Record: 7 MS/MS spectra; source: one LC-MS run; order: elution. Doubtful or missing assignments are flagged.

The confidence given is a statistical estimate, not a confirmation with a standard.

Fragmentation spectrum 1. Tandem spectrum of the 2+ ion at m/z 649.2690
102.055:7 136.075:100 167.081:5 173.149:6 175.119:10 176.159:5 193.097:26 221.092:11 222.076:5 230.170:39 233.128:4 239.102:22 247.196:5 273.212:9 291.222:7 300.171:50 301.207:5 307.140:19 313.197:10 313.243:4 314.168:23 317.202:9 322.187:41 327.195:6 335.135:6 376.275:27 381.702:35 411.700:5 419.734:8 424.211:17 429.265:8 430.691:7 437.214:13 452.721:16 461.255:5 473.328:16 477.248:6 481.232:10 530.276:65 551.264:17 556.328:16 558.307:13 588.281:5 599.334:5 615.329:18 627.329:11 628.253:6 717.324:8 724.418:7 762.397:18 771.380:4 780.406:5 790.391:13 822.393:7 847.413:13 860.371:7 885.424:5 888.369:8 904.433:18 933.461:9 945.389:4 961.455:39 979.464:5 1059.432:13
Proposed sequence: [TMT6plex]-SSGS[Phospho]PYGGGYG
Confidence: near certain
Lower-ranked matches: none in contention
PTMs: a TMT 6/10/11-plex tag on the N-terminus and phosphorylation on S4
Intensity explained: 41%
Cleavages seen: 6 of 10
Neutral mass: 1296.523 Da
Ions assigned:
* 136.075 = imm. Y
* 221.092 = y2-H2O
* 230.170 = intact tag
* 239.102 = y2
* 317.202 = b1
* 335.135 = y4-H2O
* 461.255 = b3
* 530.276 = b4-H3PO4
* 627.329 = b5-H3PO4
* 628.253 = b4
* 790.391 = b6-H3PO4
* 847.413 = b7-H3PO4
* 860.371 = a6
* 888.369 = b6
* 904.433 = b8-H3PO4
* 945.389 = b7
* 961.455 = b9-H3PO4
* 1059.432 = b9

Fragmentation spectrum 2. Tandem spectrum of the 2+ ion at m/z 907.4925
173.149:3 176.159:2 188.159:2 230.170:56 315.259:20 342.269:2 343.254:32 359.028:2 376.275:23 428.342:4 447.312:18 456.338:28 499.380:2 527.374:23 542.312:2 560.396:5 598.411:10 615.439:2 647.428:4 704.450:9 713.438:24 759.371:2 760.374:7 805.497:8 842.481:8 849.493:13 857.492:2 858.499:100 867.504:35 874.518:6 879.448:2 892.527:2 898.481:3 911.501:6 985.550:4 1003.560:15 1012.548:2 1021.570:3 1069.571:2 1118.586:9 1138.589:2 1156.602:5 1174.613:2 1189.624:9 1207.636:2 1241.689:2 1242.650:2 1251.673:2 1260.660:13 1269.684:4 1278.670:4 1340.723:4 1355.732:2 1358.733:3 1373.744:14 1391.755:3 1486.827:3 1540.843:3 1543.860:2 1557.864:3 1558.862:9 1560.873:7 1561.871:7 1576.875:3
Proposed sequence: [TMT6plex]-ILAADES[Phospho]TGSIAK[TMT6plex]
Confidence: near certain
Lower-ranked matches: none in contention
PTMs: a TMT 6/10/11-plex tag on the N-terminus, phosphorylation on S7 and a TMT 6/10/11-plex tag on K13
Intensity explained: 76%
Cleavages seen: 12 of 12
Neutral mass: 1812.970 Da
Ions assigned:
* 230.170 = intact tag
* 315.259 = a1
* 343.254 = b1
* 376.275 = y1
* 428.342 = a2
* 447.312 = y2
* 456.338 = b2
* 499.380 = a3
* 527.374 = b3
* 560.396 = y3
* 598.411 = b4
* 647.428 = y4
* 704.450 = y5
* 713.438 = b5
* 805.497 = y6
* 842.481 = b6
* 858.499 = p-H3PO4++
* 874.518 = y7-H3PO4
* 898.481 = p-H2O++
* 911.501 = b7-H3PO4
* 1003.560 = y8-H3PO4
* 1012.548 = b8-H3PO4
* 1069.571 = b9-H3PO4
* 1118.586 = y9-H3PO4
* 1156.602 = b10-H3PO4
* 1189.624 = y10-H3PO4
* 1260.660 = y11-H3PO4
* 1269.684 = b11-H3PO4
* 1340.723 = b12-H3PO4
* 1373.744 = y12-H3PO4

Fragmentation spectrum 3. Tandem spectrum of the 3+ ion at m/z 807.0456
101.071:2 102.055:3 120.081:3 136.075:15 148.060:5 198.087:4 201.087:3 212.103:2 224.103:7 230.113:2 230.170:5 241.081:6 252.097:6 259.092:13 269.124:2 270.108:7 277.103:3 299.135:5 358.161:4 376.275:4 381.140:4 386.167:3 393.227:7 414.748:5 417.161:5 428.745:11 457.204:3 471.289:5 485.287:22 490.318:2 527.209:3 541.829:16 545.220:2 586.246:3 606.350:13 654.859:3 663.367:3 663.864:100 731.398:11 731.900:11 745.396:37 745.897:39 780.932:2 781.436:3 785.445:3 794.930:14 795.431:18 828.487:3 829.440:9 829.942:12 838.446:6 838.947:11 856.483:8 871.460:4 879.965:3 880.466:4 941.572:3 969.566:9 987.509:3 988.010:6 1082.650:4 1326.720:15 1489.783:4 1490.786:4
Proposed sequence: [TMT6plex]-RAEAQALLQ[Deamidated]DY[Phospho]VSTQSAEE
Confidence: very likely
Lower-ranked matches: none in contention
PTMs: a TMT 6/10/11-plex tag on the N-terminus, deamidation on Q9 and phosphorylation on Y11
Intensity explained: 51%
Cleavages seen: 8 of 18
Neutral mass: 2418.115 Da
Ions assigned:
* 101.071 = imm. Q
* 102.055 = imm. E
* 136.075 = imm. Y
* 148.060 = y1
* 201.087 = internal AE
* 212.103 = internal TQ-H2O
* 230.113 = internal TQ
* 230.170 = intact tag
* 259.092 = y2-H2O
* 277.103 = y2
* 358.161 = internal LQ[Deamidated]D
* 393.227 = b5++
* 417.161 = y4-H2O
* 428.745 = b6++
* 485.287 = b7++
* 541.829 = b8++
* 545.220 = y5-H2O
* 606.350 = b9++
* 654.859 = b10-H2O++
* 663.864 = b10++
* 785.445 = b5
* 828.487 = a6
* 856.483 = b6
* 941.572 = a7
* 969.566 = b7
* 1082.650 = b8
* 1326.720 = b10

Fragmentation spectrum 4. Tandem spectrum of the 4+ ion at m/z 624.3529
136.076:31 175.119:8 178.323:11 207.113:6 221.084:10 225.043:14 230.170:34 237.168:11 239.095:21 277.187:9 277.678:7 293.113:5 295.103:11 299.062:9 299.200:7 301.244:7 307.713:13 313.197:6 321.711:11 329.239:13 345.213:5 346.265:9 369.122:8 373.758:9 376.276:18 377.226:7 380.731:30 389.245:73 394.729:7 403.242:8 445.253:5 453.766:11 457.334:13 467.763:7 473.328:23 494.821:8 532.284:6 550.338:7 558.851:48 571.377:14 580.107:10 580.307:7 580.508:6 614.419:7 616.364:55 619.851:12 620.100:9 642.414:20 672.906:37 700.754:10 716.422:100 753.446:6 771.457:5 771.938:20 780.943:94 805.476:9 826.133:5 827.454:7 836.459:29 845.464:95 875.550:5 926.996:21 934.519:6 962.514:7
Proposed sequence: VK[TMT6plex]NAYEESLDQLETLK[TMT6plex]R
Confidence: near certain
Lower-ranked matches: none in contention
PTMs: a TMT 6/10/11-plex tag on K2 and a TMT 6/10/11-plex tag on K16
Intensity explained: 67%
Cleavages seen: 13 of 16
Protein match: Myosin-4 (Myh4, Q5SX39)
Neutral mass: 2493.382 Da
Ions assigned:
* 136.076 = imm. Y
* 175.119 = y1
* 230.170 = intact tag
* 277.187 = b3-H2O++
* 277.678 = b3-NH3++
* 293.113 = internal YE
* 313.197 = b4-NH3++
* 321.711 = b4++
* 373.758 = y4++
* 394.729 = b5-NH3++
* 403.242 = b5++
* 457.334 = b2
* 467.763 = b6++
* 494.821 = y6++
* 532.284 = b7++
* 550.338 = y7-NH3++
* 558.851 = y7++
* 571.377 = b3
* 614.419 = a4
* 616.364 = y8++
* 619.851 = p-H2O++++
* 620.100 = p-NH3++++
* 642.414 = b4
* 672.906 = y9++
* 716.422 = y10++
* 771.938 = y11-H2O++
* 780.943 = y11++
* 805.476 = b5
* 836.459 = y12-H2O++
* 845.464 = y12++
* 875.550 = y5
* 926.996 = y13++
* 934.519 = b6
* 962.514 = y14++

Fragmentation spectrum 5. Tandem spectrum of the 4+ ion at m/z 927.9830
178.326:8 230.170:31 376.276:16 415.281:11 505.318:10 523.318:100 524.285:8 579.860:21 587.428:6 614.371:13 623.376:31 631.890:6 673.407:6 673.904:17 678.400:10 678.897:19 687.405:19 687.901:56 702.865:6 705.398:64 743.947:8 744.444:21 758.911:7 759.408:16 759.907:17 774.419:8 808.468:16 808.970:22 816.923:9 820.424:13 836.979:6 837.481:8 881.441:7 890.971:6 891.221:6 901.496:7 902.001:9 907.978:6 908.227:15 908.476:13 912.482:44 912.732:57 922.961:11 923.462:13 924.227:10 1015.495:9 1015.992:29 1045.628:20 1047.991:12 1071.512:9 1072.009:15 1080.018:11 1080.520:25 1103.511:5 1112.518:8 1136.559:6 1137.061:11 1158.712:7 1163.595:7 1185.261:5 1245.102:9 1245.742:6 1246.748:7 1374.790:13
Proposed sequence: [TMT6plex]-K[TMT6plex]LETDISQIQGEM[Oxidation]EDIVQEARN[Deamidated]AEEK[TMT6plex] via the M+1 peak
Confidence: toss-up
Lower-ranked matches: [TMT6plex]-K[TMT6plex]LETDISQ[Deamidated]IQGEM[Oxidation]EDIVQEARNAEEK[TMT6plex] via the M+1 peak (long shot); [TMT6plex]-K[TMT6plex]LETDISQIQ[Deamidated]GEM[Oxidation]EDIVQEARNAEEK[TMT6plex] via the M+1 peak (long shot)
Neutral mass: 3707.903 Da (M+1 peak)
Ions assigned for the leading candidate:
* 230.170 = intact tag
* 376.276 = y1
* 415.281 = b3++
* 505.318 = y2
* 523.318 = b5++
* 524.285 = y7++
* 579.860 = b6++
* 587.428 = b1
* 614.371 = b7-H2O++
* 623.376 = b7++
* 678.400 = b8-H2O++
* 678.897 = b8-NH3++
* 687.405 = b8++
* 687.901 = b8++ isotope
* 705.398 = y4
* 743.947 = b9++
* 744.444 = b9++ isotope
* 758.911 = y11++
* 759.408 = y11++ isotope
* 759.907 = y11++ 2nd isotope
* 820.424 = y5
* 1045.628 = b5
* 1158.712 = b6
* 1245.742 = b7
* 1246.748 = b7 isotope

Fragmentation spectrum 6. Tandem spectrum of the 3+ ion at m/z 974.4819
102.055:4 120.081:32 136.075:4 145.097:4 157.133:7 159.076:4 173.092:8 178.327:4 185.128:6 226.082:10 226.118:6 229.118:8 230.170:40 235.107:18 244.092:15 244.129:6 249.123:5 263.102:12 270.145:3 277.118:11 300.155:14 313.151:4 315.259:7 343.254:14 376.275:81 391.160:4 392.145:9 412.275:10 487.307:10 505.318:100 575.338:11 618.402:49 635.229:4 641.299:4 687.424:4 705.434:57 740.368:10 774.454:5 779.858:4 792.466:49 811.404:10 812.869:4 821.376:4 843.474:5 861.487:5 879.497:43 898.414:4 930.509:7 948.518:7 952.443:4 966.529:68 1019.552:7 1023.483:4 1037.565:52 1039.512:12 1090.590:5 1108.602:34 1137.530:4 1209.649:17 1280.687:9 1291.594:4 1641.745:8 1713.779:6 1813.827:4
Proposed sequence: [TMT6plex]-LC[Methylthio]YVALGFE[Dehydrated]QEMATAASSSSLEK[TMT6plex]
Confidence: toss-up
Lower-ranked matches: [TMT6plex]-LC[Methylthio]YVALGFEQE[Dehydrated]MATAASSSSLEK[TMT6plex] (toss-up)
The site of the modification is ambiguous.
Protein match: Actin, cytoplasmic 1 (Actb, Q3TIJ9)
Neutral mass: 2920.424 Da
Ions assigned for the leading candidate:
* 102.055 = imm. E
* 120.081 = imm. F
* 136.075 = imm. Y
* 145.097 = internal AT-CO
* 157.133 = internal AL-CO
* 159.076 = internal AS
* 173.092 = internal AT
* 185.128 = internal AL
* 226.118 = internal ATA-H2O
* 230.170 = intact tag
* 244.129 = internal ATA
* 315.259 = a1
* 343.254 = b1
* 376.275 = y1
* 487.307 = y2-H2O
* 505.318 = y2
* 618.402 = y3
* 687.424 = y4-H2O
* 705.434 = y4
* 774.454 = y5-H2O
* 792.466 = y5
* 861.487 = y6-H2O
* 879.497 = y6
* 948.518 = y7-H2O
* 966.529 = y7
* 1019.552 = y8-H2O
* 1037.565 = y8
* 1090.590 = y9-H2O
* 1108.602 = y9
* 1209.649 = y10
* 1280.687 = y11

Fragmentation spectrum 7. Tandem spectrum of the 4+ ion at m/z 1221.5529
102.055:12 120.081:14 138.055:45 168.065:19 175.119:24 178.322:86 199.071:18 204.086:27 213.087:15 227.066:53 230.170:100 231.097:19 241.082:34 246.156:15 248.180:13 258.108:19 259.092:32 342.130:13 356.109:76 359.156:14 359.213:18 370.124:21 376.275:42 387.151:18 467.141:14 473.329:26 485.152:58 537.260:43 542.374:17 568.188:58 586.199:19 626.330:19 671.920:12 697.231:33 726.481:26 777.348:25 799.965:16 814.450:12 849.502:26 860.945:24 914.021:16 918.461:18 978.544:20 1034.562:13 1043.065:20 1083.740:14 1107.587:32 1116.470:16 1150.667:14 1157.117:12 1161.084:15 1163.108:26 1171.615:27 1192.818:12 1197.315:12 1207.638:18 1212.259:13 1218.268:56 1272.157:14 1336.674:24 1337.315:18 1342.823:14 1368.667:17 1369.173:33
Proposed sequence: [TMT6plex]-EC[Methylthio]ISS[Phospho]PSGDPK[TMT6plex]DSSGDGELDLSGIDDLEIDRYILNESEAR via the M+2 peak
Confidence: long shot
Lower-ranked matches: [TMT6plex]-EC[Methylthio]IS[Phospho]SPSGDPK[TMT6plex]DSSGDGELDLSGIDDLEIDRYILNESEAR via the M+2 peak (long shot)
The site of the modification is ambiguous.
Neutral mass: 4882.182 Da (M+2 peak)
Ions assigned for the leading candidate:
* 102.055 = imm. E
* 175.119 = y1
* 230.170 = intact tag
* 246.156 = y2
* 359.213 = b1
* 777.348 = b5-H3PO4
* 860.945 = y14++
* 918.461 = y15++
* 1161.084 = y20++

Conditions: The sample is from Mus musculus. Tissue proteins extracted, trypsin digested, TMT 10-plex labeled and pooled; acetyl-lysine immunoaffinity enrichment, then TiO2 phosphopeptide enrichment of flow-through; 2D nanoLC-MS/MS on Dionex UltiMate 3000 with Orbitrap Fusion Lumos, MS2 quantification. Digest: trypsin. The instrument used was Orbitrap Fusion Lumos.